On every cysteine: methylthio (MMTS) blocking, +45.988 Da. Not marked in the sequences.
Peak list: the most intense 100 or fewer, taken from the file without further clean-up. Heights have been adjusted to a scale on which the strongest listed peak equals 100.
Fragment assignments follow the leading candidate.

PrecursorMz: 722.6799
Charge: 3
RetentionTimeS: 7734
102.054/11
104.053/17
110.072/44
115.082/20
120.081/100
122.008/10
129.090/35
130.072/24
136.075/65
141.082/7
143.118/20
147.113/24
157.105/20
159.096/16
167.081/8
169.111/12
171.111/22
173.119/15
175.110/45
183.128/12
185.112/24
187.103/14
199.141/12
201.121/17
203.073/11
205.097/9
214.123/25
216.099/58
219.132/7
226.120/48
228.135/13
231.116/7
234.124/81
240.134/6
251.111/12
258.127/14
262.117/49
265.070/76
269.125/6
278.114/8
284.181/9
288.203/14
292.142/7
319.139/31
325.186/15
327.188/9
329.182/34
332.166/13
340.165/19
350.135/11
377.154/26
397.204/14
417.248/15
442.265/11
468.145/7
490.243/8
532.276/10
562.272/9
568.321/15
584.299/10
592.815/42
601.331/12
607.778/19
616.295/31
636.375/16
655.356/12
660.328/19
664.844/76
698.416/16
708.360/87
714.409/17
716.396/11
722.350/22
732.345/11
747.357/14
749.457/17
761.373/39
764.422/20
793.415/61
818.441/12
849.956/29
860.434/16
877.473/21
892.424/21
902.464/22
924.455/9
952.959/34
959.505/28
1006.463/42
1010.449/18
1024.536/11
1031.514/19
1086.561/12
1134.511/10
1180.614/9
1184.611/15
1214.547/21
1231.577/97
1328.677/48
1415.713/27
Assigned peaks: 147.11 is y1, 902.46 is y8, 1031.51 is y9, 1328.68 is y12, 664.84 is y12++, 1415.71 is y13, 708.36 is y13++, 793.42 is y15++, 849.96 is y16++, 924.46 is y17++, 952.96 is y18++, 262.12 is b2, 319.14 is b3, 468.15 is b4, 201.12 is y2-NH3, 234.12 is a2, 102.05 is imm(E), 120.08 is imm(F)
Potential peptides:
1. NFGCLGISPSLEGLRDENAK: 90%
Mods: only the fixed ones; Molecular formula: C91H148N26O31S2; Theoretical neutral mass: 2165.0245 Da; Precursor mass error: -3.1 ppm; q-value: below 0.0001; Observed mass: 2165.018 Da; Order not fixed by the main ion series: N1-F2, G6-I7, P9-L11, G13-A19
Probable co-eluting peptide: TNLIVNYLPQNMTQDELR (3+, m/z 721.37): 216.10 is b2, 288.20 is y2, 329.18 is b3, 417.25 is y3, 442.27 is b4, 532.28 is y4, 660.33 is y5, 818.44 is b7, 892.42 is y7, 1006.46 is y8, 1231.58 is y10

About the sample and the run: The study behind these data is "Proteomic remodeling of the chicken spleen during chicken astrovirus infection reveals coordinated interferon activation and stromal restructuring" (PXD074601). The origin of the sample is Gallus gallus. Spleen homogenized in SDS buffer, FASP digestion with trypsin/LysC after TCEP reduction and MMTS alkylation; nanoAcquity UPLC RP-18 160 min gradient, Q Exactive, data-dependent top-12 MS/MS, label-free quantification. Experimental condition: strain: specific-pathogen-free White Leghorn; material: spleen; time: 4 days post-infection. Digestion enzyme: trypsin. Run on Q Exactive.